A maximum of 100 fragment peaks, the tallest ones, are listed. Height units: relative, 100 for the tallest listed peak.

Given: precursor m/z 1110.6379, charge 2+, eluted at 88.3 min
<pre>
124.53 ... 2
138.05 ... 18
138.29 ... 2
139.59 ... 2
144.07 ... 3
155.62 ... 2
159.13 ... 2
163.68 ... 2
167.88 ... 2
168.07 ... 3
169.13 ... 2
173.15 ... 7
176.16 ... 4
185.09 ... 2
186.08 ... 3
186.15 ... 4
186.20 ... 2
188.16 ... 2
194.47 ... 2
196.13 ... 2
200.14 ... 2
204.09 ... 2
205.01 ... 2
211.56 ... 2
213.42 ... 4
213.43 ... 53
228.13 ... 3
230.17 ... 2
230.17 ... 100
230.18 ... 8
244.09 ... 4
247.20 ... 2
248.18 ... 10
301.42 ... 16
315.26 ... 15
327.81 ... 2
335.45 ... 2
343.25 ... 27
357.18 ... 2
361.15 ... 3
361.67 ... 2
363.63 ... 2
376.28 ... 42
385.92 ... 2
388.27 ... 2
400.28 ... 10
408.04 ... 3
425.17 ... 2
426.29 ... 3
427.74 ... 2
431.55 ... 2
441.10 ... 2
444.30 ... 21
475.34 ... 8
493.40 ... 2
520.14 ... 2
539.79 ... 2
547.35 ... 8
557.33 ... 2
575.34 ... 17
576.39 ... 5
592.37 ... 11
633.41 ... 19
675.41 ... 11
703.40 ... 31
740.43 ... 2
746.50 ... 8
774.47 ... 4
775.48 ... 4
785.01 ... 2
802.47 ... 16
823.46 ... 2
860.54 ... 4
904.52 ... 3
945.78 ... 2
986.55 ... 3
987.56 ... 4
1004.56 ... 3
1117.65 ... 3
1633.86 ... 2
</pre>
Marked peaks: y1 +K[+229.1629] (376.28), y2 +V (475.34), y3 +T (576.39), y4 +G (633.41), y5 +L (746.50), y6 +N (860.54), y13++ (823.46), b1 +[+229.1629]-L (343.25), b2 +T (444.30), b3 +M (575.34), b4 +Q (703.40), b5 +V (802.47), b7 +TT (1004.56), b8 +L (1117.65), b2-H2O (426.29), b3-H2O (557.33), b7-H2O (986.55), a1 (315.26), a3 (547.35), a4 (675.41), a5 (774.47), LNE internal (357.18), TMQ internal (361.15), cleaved tag (230.17)
Match: [+229.1629]-LTMQVTTLNENLGTVK[+229.1629] 99%
Formula: C91[13C]8H172N22[15N]2O30S
Calculated mass: 2219.2601 Da
Explained intensity: 59%
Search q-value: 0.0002
Protein match: Early endosome antigen 1 (Eea1, Q8BL66)
Protein's organism: Mus musculus
Stretches of unproven order: N9-E10

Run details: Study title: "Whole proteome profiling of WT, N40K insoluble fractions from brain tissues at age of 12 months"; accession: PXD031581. The sample was sourced from Mus musculus. Digestion enzyme: trypsin. The spectra come from Q Exactive HF, and fragmentation was by HCD.